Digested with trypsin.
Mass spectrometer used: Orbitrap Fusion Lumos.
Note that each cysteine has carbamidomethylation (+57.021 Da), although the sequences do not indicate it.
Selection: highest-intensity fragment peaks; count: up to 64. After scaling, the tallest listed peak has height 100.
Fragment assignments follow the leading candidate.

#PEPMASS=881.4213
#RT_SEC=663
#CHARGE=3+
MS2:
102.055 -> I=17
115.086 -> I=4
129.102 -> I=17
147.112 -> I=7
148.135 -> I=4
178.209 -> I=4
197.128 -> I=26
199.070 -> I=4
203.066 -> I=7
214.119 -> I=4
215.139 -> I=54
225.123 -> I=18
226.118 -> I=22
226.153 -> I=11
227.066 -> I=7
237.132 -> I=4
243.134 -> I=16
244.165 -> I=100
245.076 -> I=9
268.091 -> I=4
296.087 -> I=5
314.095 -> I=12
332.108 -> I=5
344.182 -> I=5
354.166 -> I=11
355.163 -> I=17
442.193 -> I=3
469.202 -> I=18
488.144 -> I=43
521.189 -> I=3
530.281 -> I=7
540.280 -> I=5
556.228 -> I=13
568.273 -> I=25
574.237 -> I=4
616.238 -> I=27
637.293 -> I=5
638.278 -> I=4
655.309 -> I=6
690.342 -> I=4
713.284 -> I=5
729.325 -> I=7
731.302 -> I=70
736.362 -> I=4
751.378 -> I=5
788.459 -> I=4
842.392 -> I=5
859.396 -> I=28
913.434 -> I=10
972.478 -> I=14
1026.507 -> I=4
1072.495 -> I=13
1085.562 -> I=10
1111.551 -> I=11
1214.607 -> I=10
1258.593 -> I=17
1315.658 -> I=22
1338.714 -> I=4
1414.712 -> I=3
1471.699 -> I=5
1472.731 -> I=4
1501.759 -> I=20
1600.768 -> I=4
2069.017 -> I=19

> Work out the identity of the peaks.
147.11 y1, 244.17 y2, 731.30 y6, 859.40 y7, 972.48 y8, 1085.56 y9, 1214.61 y10, 1315.66 y11, 1414.71 y12, 1501.76 y13, 751.38 y13++, 2069.02 y18, 243.13 b2, 574.24 b5, 129.10 y1-H2O, 226.15 y2-H2O, 616.24 y5-H2O, 713.28 y6-H2O, 1026.51 y18-NH3++, 225.12 b2-H2O, 354.17 b3-H2O, 556.23 b5-H2O, 102.06 a1, 215.14 a2, 344.18 a3, 203.07 int DS, 214.12 int NV, 226.12 int PQ, 227.07 int ED-H2O, 245.08 int ED, 314.10 int EDS-H2O, 332.11 int EDS, 355.16 int PQE, 442.19 int SPQE, 469.20 int PQEN, 488.14 int PCDD, 568.27 int PQENV

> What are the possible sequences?
* ELEDSPQENVSVTEIIKPCDDPK [very high, 99%]